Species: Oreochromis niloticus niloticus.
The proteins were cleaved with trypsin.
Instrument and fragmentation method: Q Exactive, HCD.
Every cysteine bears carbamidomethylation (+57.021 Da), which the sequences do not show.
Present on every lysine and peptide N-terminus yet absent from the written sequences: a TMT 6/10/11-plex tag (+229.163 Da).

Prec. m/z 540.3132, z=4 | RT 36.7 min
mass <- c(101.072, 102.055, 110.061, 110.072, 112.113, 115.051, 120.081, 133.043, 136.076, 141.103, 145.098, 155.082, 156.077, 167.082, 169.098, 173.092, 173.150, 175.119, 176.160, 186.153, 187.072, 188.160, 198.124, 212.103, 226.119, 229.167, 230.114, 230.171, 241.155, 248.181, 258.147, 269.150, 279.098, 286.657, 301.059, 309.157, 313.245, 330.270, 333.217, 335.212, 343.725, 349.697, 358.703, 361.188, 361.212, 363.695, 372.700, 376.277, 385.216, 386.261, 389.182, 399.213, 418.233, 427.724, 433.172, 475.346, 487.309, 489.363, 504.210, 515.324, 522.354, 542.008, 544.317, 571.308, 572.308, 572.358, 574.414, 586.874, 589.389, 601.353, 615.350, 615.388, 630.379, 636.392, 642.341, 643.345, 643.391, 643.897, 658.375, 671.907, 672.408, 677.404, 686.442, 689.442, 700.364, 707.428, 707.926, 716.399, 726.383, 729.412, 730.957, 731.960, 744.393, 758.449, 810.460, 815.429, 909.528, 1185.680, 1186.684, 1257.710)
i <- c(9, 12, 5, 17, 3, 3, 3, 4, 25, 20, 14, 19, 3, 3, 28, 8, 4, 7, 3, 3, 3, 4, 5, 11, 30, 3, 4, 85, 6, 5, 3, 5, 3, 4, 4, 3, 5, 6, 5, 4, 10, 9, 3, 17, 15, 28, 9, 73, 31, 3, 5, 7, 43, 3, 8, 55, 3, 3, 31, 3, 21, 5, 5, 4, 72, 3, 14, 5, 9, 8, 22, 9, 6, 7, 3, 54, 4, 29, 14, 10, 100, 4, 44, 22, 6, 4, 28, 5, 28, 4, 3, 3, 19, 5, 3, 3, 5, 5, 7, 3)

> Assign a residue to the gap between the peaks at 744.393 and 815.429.
The interval measures 71.036 and matches alanine (A), residue mass 71.037.

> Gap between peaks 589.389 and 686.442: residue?
Delta = 97.053; match: proline (P) (residue mass 97.053).

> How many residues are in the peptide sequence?
Its length is 16 residues.

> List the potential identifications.
MGPGATAGGGEKPNVK, confident

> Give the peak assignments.
  102.055 imm. E
  115.051 internal GG
  145.098 internal AT-28
  155.082 internal GP
  173.092 internal AT
  187.072 internal GE
  212.103 internal PN
  226.119 internal PGA
  230.114 internal GAT
  230.171 intact tag
  333.217 a1
  335.212 y4-17^2
  343.725 y4^2
  361.212 b1
  376.277 y1
  418.233 b2
  475.346 y2
  487.309 internal EK
  522.354 y5^2
  544.317 a4
  572.308 b4
  572.358 y3-17
  586.874 y6^2
  589.389 y3
  601.353 internal GGEK
  615.350 a5
  615.388 y7^2
  643.345 b5
  643.897 y8^2
  672.408 y9^2
  686.442 y4
  707.926 y10^2
  716.399 a6
  726.383 b6-18
  744.393 b6
  758.449 y11^2
  815.429 b7

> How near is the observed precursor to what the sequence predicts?
The error is +2.4 ppm relative to the theoretical m/z of 540.3119.

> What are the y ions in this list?
y1, y2, y3, y4, y5, y6, y7, y8, y9, y10 and y11.

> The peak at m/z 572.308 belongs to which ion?
m/z 572.308 is identified as b4, representing the first 4 residues (MGPG), charge 1+.